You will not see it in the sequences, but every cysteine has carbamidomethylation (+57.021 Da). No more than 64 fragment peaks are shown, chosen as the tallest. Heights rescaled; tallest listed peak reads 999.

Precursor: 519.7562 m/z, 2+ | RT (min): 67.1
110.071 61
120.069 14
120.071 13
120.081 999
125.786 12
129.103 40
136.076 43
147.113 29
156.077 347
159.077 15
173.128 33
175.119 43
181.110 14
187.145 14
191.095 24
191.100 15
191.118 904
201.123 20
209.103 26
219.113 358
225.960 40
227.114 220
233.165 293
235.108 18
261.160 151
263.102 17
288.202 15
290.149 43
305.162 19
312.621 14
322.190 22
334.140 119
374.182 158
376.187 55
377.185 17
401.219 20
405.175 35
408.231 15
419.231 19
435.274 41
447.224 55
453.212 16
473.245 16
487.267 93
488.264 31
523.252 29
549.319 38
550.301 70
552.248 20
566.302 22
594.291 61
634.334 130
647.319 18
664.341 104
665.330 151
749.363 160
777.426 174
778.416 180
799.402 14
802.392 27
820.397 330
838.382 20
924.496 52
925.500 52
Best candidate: AFADFLFAH
Confidence: confident
Mods: none; Molecular formula: C52H67N11O12; Precursor error: +0.8 ppm; Explained intensity: 78%; Source protein: Dolichyl-diphosphooligosaccharide--protein glycosyltransferase subunit DAD1 (dad1, A0A2U9BKX5); Measured neutral mass: 1037.498 Da; Order not shown by the fragments: A1-F2
Marked peaks:
110.071 61 H immonium
120.069 14 n/a
120.071 13 n/a
120.081 999 F immonium
125.786 12 n/a
129.103 40 n/a
136.076 43 n/a
147.113 29 n/a
156.077 347 y1
159.077 15 n/a
173.128 33 n/a
175.119 43 n/a
181.110 14 n/a
187.145 14 n/a
191.095 24 n/a
191.100 15 n/a
191.118 904 a2
201.123 20 n/a
209.103 26 y2-H2O
219.113 358 b2
225.960 40 n/a
227.114 220 y2
233.165 293 internal FL-CO
235.108 18 internal DF-CO
261.160 151 internal FL
263.102 17 internal DF
288.202 15 n/a
290.149 43 b3
305.162 19 n/a
312.621 14 n/a
322.190 22 n/a
334.140 119 internal FAD
374.182 158 y3
376.187 55 internal DFL
377.185 17 a4
401.219 20 n/a
405.175 35 b4
408.231 15 internal FLF
419.231 19 n/a
435.274 41 n/a
447.224 55 internal ADFL
453.212 16 n/a
473.245 16 n/a
487.267 93 y4
488.264 31 n/a
523.252 29 internal DFLF
549.319 38 n/a
550.301 70 n/a
552.248 20 b5
566.302 22 n/a
594.291 61 n/a
634.334 130 y5
647.319 18 b6-H2O
664.341 104 n/a
665.330 151 b6
749.363 160 y6
777.426 174 n/a
778.416 180 n/a
799.402 14 n/a
802.392 27 y7-H2O
820.397 330 y7
838.382 20 n/a
924.496 52 n/a
925.500 52 n/a

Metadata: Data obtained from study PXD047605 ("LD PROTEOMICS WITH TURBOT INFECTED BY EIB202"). The sample was prepared from Scophthalmus maximus. Experimental condition: material: liver lipid droplets; time: 48 hours post-injection; treatment: PBS injection (control). Cleavage enzyme: trypsin. Instrument = Q Exactive HF; fragmentation = HCD.